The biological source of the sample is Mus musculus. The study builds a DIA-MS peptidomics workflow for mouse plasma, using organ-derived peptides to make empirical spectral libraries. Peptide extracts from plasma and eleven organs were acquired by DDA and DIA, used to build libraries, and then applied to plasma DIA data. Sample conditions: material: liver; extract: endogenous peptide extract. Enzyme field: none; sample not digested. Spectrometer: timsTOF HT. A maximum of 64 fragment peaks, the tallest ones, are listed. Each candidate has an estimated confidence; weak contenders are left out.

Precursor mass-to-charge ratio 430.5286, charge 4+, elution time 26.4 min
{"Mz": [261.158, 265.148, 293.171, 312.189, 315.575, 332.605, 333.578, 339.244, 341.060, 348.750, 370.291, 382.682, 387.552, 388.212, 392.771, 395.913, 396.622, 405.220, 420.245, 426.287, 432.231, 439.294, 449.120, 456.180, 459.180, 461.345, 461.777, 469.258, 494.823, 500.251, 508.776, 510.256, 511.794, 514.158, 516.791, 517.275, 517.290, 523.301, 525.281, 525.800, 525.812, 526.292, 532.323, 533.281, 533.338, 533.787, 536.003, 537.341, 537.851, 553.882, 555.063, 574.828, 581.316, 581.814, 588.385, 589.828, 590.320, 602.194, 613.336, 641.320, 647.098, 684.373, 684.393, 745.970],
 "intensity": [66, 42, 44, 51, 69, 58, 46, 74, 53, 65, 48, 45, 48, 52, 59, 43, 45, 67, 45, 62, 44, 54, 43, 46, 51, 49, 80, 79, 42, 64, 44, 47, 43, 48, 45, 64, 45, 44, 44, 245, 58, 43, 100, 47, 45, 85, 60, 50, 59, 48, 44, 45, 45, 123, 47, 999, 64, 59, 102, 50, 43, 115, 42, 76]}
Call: LDRDIALLKLKKPVP (highly likely, 85%)
Calculated monoisotopic mass: 1718.0818 Da | Share of listed intensity explained: 9% | Bond coverage: 5 of 14 | Species: Mus musculus | Observed mass: 1718.085 Da
Interpreted peaks: {"312.189": "y3", "500.251": "b4", "536.003": "y14^3+", "553.882": "y10^2+", "613.336": "b5", "684.373": "b6"}